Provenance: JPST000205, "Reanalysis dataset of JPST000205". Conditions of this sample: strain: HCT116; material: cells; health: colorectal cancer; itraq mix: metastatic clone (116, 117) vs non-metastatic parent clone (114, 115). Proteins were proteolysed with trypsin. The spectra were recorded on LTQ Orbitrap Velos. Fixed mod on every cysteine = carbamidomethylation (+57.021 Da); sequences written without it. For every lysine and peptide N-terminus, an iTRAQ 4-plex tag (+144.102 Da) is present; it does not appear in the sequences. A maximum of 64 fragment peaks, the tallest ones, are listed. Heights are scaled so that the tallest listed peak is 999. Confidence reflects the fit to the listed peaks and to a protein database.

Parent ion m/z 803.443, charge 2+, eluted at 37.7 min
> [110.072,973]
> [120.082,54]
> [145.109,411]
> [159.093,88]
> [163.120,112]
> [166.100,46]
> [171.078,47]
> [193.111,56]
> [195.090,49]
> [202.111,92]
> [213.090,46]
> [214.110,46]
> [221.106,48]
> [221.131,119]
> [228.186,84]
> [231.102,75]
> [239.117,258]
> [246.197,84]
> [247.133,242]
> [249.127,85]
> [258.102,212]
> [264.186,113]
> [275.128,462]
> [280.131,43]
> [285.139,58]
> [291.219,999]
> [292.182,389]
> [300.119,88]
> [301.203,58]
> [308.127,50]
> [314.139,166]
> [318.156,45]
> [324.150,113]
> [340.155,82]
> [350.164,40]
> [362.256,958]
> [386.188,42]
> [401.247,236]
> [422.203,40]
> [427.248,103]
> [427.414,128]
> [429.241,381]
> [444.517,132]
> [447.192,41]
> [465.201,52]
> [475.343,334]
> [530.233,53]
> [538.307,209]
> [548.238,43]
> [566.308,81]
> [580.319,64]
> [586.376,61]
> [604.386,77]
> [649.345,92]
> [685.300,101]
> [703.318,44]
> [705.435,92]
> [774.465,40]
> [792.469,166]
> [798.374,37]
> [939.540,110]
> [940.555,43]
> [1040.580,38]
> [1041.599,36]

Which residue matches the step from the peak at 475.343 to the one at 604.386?
Observed 129.043, residue mass 129.043, matched to glutamate (E).

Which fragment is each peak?
291.219	y1
362.256	y2
475.343	y3
604.386	y4
705.435	y5
792.469	y6
939.540	y7
1040.580	y8
292.182	b1
429.241	b2
566.308	b3
586.376	y4-H2O
774.465	y6-H2O
580.319	y9-H2O 2+
649.345	b4-H2O
264.186	a1
401.247	a2
538.307	a3
213.090	internal TE-H2O
221.106	internal HT-H2O
221.131	internal TF-CO
231.102	internal TE
239.117	internal HT
247.133	internal HH-CO
249.127	internal TF
275.128	internal HH
386.188	internal HTF
465.201	internal FSTE
110.072	Imm-H
120.082	Imm-F
145.109	tag ion
940.555	y7 13C
1041.599	y8 13C

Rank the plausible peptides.
FHHTFSTEIAK
Assignment confidence: very strong

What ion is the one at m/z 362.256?
The peak at m/z 362.256 is the ion y2, which here means the last 2 residues (AK), charge 1+.

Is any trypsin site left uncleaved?
Missed sites: 0.

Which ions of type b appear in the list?
b1, b2 and b3.

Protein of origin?
Protein disulfide-isomerase A4 (PDIA4, P13667), residues 336 to 346.